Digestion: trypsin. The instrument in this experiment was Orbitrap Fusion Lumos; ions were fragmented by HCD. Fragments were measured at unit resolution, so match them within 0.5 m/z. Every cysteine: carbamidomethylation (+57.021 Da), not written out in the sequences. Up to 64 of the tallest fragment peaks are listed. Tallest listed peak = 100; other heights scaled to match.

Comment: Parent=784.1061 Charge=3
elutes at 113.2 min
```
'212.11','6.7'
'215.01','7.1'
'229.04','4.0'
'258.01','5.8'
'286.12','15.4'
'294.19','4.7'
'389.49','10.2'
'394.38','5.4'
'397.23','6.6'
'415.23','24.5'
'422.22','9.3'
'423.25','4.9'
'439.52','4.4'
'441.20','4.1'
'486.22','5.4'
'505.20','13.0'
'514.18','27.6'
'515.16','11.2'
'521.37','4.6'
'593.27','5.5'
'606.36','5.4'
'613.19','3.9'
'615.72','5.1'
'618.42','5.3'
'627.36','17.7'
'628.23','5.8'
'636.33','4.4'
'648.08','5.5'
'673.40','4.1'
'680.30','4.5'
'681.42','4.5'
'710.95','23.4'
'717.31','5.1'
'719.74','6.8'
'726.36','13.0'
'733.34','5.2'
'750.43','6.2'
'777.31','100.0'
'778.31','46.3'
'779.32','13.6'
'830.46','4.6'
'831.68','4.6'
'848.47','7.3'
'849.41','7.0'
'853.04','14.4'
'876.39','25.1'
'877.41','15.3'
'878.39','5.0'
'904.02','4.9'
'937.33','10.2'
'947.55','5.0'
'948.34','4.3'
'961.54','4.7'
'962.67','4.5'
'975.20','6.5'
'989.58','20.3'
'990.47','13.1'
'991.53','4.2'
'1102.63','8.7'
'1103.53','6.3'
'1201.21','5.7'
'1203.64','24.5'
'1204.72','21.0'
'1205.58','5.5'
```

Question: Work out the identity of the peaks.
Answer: 593.27 (y5), 680.30 (y6), 777.31 (y7), 389.49 (y7²⁺), 876.39 (y8), 989.58 (y9), 1102.63 (y10), 1203.64 (y11), 286.12 (b3), 415.23 (b4), 514.18 (b5), 627.36 (b6), 726.36 (b7), 937.33 (b9), 397.23 (b4-H2O), 515.16 (b5 isotope), 628.23 (b6 isotope), 778.31 (y7 isotope), 877.41 (y8 isotope), 990.47 (y9 isotope), 1103.53 (y10 isotope), 1204.72 (y11 isotope)

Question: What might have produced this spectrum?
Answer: DGLEVIVPNPITILVPSTGYPR - confident, 99%

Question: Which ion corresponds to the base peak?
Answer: m/z 777.31 represents y7, namely the last 7 residues (PSTGYPR), charge 1+.

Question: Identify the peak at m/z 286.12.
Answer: The ion b3 accounts for m/z 286.12: the first 3 residues (DGL), charge 1+.

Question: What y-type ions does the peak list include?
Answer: y5, y6, y7, y8, y9, y10 and y11.

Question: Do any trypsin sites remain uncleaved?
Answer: It has none.